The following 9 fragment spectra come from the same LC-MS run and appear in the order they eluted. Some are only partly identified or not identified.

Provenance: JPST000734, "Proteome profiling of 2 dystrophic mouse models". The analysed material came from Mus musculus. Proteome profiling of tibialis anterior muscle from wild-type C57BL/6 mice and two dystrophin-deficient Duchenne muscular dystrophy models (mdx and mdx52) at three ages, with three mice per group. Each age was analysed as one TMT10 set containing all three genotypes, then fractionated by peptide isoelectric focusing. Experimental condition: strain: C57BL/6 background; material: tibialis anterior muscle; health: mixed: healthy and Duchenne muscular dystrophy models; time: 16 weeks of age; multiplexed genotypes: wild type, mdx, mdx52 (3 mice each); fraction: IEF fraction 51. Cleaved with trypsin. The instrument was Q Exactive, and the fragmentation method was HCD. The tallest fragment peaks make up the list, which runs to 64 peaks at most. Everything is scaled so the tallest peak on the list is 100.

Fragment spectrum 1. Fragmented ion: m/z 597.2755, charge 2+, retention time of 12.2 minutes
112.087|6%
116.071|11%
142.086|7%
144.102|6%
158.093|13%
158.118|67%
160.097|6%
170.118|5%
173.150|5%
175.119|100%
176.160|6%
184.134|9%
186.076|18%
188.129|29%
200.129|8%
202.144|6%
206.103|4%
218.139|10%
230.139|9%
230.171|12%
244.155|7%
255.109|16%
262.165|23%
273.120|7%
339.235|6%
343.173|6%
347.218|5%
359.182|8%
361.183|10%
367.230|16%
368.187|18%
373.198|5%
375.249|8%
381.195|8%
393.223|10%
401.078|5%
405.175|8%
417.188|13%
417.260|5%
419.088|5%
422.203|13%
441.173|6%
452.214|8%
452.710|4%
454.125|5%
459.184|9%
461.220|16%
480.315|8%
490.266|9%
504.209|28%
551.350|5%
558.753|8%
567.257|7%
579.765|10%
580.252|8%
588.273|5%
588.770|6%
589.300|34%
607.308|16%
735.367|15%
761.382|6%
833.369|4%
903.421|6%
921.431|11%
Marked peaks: 112.087 -> immonium R-NH3, 158.093 -> y(1)-NH3, 175.119 -> y(1), 230.171 -> tag ion, 273.120 -> y(2)-NH3, 339.235 -> a(1), 343.173 -> y(3)-H2O, 361.183 -> y(3), 367.230 -> b(1), 417.188 -> b(5)++, 452.710 -> b(6)++, 480.315 -> b(2), 551.350 -> b(3), 588.273 -> precursor-H2O++, 588.770 -> precursor-H2O++ isotope, 833.369 -> b(5)
Plausible peptides:
1. (+229.16)-HIAEDADR and a calcium ion in place of two protons (+37.947 Da), position not fixed by the fragments - good
Source protein: Tropomyosin alpha-1 chain (Tpm1, P58771)
Protein positions: 153-160
Precursor neutral mass: 1192.536 Da

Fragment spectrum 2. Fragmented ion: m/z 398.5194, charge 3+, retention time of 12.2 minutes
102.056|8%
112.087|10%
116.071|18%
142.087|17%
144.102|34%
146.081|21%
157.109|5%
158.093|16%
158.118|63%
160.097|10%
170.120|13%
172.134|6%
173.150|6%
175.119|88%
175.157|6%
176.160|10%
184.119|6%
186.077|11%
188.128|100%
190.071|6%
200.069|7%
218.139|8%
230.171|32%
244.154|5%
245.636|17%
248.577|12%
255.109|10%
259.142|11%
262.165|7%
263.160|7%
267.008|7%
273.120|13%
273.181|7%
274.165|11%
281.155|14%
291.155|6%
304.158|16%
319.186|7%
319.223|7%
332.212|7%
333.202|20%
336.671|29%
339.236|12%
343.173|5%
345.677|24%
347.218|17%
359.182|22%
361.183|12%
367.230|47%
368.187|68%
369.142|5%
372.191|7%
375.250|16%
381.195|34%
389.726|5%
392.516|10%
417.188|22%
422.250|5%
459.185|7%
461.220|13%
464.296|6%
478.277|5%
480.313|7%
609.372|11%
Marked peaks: 102.056 -> immonium E, 112.087 -> immonium R-NH3, 157.109 -> y(1)-H2O, 158.093 -> y(1)-NH3, 175.119 -> y(1), 184.119 -> b(1)++, 230.171 -> tag ion, 248.577 -> y(4)-H2O++, 273.120 -> y(2)-NH3, 339.236 -> a(1), 343.173 -> y(3)-H2O, 361.183 -> y(3), 367.230 -> b(1), 392.516 -> precursor-H2O+++, 417.188 -> b(5)++, 480.313 -> b(2)
Plausible peptides:
1. (+229.16)-HIAEDADR plus a calcium ion in place of two protons (+37.947 Da), site not determined - good
Source protein: Tropomyosin alpha-1 chain (Tpm1, P58771)
Protein positions: 153-160
Precursor neutral mass: 1192.536 Da

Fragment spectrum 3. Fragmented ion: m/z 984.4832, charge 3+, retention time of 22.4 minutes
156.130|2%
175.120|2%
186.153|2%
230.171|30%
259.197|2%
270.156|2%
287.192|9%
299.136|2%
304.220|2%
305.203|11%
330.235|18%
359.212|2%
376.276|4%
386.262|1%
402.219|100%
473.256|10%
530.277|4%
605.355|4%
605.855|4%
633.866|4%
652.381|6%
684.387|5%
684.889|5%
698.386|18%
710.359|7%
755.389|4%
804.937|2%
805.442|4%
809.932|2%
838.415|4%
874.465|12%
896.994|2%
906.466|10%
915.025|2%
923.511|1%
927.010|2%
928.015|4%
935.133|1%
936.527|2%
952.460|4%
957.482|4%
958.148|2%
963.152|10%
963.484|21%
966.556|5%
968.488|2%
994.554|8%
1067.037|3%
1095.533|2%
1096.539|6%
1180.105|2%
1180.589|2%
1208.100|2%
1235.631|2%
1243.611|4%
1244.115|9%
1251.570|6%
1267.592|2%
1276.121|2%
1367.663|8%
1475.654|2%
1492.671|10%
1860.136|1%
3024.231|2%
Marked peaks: -
Plausible peptides: none found
Precursor neutral mass: 2950.428 Da

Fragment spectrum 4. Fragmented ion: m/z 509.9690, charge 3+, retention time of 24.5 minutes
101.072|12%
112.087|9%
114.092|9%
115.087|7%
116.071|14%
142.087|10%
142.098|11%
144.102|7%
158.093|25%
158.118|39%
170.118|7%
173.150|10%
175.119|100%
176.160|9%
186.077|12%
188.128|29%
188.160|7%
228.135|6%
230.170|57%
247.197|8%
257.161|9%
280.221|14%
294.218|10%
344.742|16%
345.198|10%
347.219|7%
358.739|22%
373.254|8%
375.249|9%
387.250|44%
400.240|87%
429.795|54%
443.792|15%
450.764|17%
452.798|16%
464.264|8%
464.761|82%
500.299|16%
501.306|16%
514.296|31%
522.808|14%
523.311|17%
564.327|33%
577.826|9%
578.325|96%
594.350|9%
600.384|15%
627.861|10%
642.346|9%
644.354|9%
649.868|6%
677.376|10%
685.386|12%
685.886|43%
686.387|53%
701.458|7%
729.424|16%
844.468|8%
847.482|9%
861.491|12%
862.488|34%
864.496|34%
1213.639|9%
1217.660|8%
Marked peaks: 101.072 -> immonium Q, 112.087 -> immonium R-NH3, 158.093 -> y(1)-NH3, 175.119 -> y(1), 230.170 -> tag ion, 257.161 -> y(2)-NH3, 294.218 -> b(1)++, 373.254 -> y(3), 400.240 -> b(3)++, 464.761 -> b(4)++, 514.296 -> b(5)++, 578.325 -> b(6)++, 600.384 -> y(5), 627.861 -> b(7)++, 729.424 -> y(6)
Plausible peptides:
1. (+229.16)-K(+229.16)D(-18.01)DEVQVVR - fair
2. (+229.16)-K(+229.16)DD(-18.01)EVQVVR - speculative
Precursor neutral mass: 1526.885 Da

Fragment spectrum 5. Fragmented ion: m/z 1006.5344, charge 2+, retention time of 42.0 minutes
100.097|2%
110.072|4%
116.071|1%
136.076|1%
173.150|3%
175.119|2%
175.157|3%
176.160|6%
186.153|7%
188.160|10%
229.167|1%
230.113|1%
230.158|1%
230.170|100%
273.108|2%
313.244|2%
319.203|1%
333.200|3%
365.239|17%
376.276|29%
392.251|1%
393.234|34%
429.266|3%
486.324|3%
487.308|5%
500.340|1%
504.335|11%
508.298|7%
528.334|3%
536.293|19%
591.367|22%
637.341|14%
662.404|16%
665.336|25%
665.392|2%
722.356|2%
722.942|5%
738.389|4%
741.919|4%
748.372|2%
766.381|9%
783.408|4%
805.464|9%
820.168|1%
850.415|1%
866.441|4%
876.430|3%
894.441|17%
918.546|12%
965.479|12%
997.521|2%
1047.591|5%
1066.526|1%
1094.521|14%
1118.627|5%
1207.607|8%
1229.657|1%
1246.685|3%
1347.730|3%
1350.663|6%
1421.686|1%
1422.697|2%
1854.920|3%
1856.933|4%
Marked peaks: 136.076 -> immonium Y, 230.113 -> internal-TQ, 230.170 -> tag ion, 273.108 -> internal-E(+14.02)E, 365.239 -> a(1), 376.276 -> y(1), 393.234 -> b(1), 486.324 -> y(2)-H2O, 487.308 -> y(2)-NH3, 504.335 -> y(2), 508.298 -> a(2), 536.293 -> b(2), 591.367 -> y(3), 637.341 -> a(3), 662.404 -> y(4), 665.336 -> b(3), 738.389 -> a(4), 748.372 -> b(4)-H2O, 766.381 -> b(4), 805.464 -> y(5), 866.441 -> a(5), 876.430 -> b(5)-H2O, 894.441 -> b(5), 918.546 -> y(6), 965.479 -> b(6), 997.521 -> precursor-H2O++, 1047.591 -> y(7), 1066.526 -> a(7), 1094.521 -> b(7), 1118.627 -> y(8), 1207.607 -> b(8), 1229.657 -> y(9)-NH3, 1246.685 -> y(9), 1347.730 -> y(10), 1350.663 -> b(9)
Plausible peptides:
1. (+229.16)-YE(+14.02)ETQAELE(+14.02)ASQK(+229.16) - good
Source protein: Myosin-4 (Myh4, Q5SX39)
Protein positions: 1464-1476
Precursor neutral mass: 2011.054 Da

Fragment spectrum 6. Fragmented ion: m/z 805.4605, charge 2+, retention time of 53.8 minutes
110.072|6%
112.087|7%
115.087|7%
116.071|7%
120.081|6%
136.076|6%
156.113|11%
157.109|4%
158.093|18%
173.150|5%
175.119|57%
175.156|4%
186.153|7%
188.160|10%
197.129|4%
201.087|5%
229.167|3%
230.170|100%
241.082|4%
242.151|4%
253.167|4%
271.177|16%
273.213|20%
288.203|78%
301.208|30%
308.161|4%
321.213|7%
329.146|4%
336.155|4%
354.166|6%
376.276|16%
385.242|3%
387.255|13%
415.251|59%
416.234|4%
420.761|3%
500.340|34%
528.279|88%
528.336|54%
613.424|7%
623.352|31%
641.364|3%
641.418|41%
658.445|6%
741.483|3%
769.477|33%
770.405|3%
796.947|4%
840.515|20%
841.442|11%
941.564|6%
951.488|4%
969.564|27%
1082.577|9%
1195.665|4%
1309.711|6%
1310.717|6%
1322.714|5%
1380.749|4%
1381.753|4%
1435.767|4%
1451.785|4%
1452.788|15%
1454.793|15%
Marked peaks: 112.087 -> immonium R-NH3, 157.109 -> y(1)-H2O, 158.093 -> y(1)-NH3, 175.119 -> y(1), 201.087 -> internal-AE, 230.170 -> tag ion, 241.082 -> internal-EE(-18.01), 242.151 -> internal-LQ, 271.177 -> y(2)-NH3, 273.213 -> a(1), 288.203 -> y(2), 301.208 -> b(1), 329.146 -> internal-QAE, 336.155 -> internal-IEE(-18.01)-H2O, 354.166 -> internal-IEE(-18.01), 387.255 -> a(2), 415.251 -> b(2), 500.340 -> a(3), 528.279 -> y(4), 528.336 -> b(3), 613.424 -> a(4), 623.352 -> y(5)-H2O, 641.364 -> y(5), 641.418 -> b(4), 741.483 -> a(5), 769.477 -> b(5), 770.405 -> y(6), 796.947 -> precursor-NH3++, 840.515 -> b(6), 841.442 -> y(7), 941.564 -> a(7), 951.488 -> y(8)-H2O, 969.564 -> b(7), 1082.577 -> y(9), 1195.665 -> y(10), 1309.711 -> y(11), 1310.717 -> y(11) isotope, 1322.714 -> b(10)
Plausible peptides:
1. (+229.16)-ANLLQAEIEE(-18.01)LR - tentative
2. (+229.16)-ANLLQAEIE(-18.01)ELR - tentative
Precursor neutral mass: 1608.906 Da

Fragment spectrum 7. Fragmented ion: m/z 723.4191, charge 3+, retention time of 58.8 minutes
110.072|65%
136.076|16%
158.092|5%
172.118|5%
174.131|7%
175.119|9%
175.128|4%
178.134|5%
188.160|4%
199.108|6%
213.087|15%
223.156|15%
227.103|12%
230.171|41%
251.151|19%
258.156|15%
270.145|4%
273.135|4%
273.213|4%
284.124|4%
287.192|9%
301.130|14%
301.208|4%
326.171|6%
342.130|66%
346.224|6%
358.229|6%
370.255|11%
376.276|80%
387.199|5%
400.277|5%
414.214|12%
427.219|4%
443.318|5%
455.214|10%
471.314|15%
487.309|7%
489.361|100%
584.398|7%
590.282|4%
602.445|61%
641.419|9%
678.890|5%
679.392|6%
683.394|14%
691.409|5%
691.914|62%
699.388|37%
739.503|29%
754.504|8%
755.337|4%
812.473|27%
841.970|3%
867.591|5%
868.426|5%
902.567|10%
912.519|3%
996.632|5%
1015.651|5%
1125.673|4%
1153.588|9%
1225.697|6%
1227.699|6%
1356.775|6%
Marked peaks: 110.072 -> immonium H, 136.076 -> immonium Y, 199.108 -> internal-PE-CO, 223.156 -> internal-HL-CO, 227.103 -> internal-PE, 230.171 -> tag ion, 251.151 -> internal-HL, 273.135 -> internal-YH-CO, 287.192 -> b(1), 301.130 -> internal-YH, 326.171 -> internal-DLP, 342.130 -> internal-PED, 370.255 -> y(4)++, 376.276 -> y(1), 400.277 -> b(2), 414.214 -> internal-LYH, 443.318 -> a(3), 455.214 -> internal-DLPE, 471.314 -> b(3), 489.361 -> y(2), 602.445 -> y(3), 678.890 -> y(9)++, 679.392 -> y(9)++ isotope, 699.388 -> b(5), 739.503 -> y(4), 755.337 -> internal-PEDLYH, 812.473 -> b(6), 902.567 -> y(5), 1015.651 -> y(6), 1153.588 -> b(9), 1356.775 -> y(9)
Plausible peptides:
1. (+229.16)-GLAP(+15.99)DLPEDLYHLIK(+229.16) - fair
Precursor neutral mass: 2167.235 Da

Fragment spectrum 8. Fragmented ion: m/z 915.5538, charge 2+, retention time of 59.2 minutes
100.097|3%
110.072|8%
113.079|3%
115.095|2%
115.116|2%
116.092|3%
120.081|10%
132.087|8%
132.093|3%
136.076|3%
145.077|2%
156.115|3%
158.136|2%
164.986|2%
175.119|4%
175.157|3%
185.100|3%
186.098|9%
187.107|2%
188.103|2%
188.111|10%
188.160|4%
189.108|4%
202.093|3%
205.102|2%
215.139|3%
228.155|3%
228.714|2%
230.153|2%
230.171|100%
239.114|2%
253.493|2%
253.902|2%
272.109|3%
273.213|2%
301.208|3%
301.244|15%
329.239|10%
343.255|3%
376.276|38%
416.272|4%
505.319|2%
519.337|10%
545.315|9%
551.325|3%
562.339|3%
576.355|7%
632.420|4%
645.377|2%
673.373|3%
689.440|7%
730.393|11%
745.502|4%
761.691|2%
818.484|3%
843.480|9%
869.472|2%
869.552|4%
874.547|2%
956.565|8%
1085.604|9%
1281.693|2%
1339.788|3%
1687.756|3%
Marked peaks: 230.171 -> tag ion, 301.244 -> a(1), 329.239 -> b(1), 376.276 -> y(1), 416.272 -> b(2), 519.337 -> y(2), 545.315 -> b(3), 632.420 -> y(3), 645.377 -> a(4), 673.373 -> b(4), 730.393 -> b(5), 745.502 -> y(4), 843.480 -> b(6), 874.547 -> y(5), 956.565 -> b(7), 1085.604 -> b(8)
Plausible peptides:
1. (+229.16)-VSEQGLIEILE(+14.02)K(+229.16) - good
Source protein: Programmed cell death protein 5 (Pdcd5, P56812)
Protein positions: 87-98
Precursor neutral mass: 1829.093 Da

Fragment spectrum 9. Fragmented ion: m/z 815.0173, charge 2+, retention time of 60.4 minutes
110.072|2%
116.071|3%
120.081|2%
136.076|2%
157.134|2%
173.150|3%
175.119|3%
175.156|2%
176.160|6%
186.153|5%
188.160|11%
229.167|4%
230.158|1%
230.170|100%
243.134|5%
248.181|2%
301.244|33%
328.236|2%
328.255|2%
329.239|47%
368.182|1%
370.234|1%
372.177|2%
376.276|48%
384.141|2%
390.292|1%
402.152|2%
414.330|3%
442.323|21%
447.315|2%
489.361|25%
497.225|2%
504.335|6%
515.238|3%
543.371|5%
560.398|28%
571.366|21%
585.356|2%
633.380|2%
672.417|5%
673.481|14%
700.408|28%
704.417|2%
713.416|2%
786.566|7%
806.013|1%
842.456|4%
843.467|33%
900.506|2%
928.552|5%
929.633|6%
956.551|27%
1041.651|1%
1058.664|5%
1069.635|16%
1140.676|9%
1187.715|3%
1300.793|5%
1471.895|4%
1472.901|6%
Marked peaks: 230.170 -> tag ion, 243.134 -> internal-LE, 301.244 -> a(1), 329.239 -> b(1), 370.234 -> internal-E(+14.02)LL, 372.177 -> internal-LEE, 376.276 -> y(1), 384.141 -> internal-EEE(+14.02)-H2O, 402.152 -> internal-EEE(+14.02), 414.330 -> a(2), 442.323 -> b(2), 489.361 -> y(2), 515.238 -> internal-LEEE(+14.02), 543.371 -> a(3), 560.398 -> y(3), 571.366 -> b(3), 585.356 -> y(8)-H2O++, 672.417 -> a(4), 673.481 -> y(4), 700.408 -> b(4), 786.566 -> y(5), 806.013 -> precursor-H2O++, 843.467 -> b(5), 928.552 -> a(6), 929.633 -> y(6), 956.551 -> b(6), 1058.664 -> y(7), 1069.635 -> b(7), 1140.676 -> b(8), 1187.715 -> y(8), 1300.793 -> y(9)
Plausible peptides:
1. (+229.16)-VLEEE(+14.02)LLALK(+229.16) - good
Source protein: 3-hydroxyisobutyryl-CoA hydrolase, mitochondrial (Hibch, Q8QZS1)
Protein positions: 223-232
Precursor neutral mass: 1628.020 Da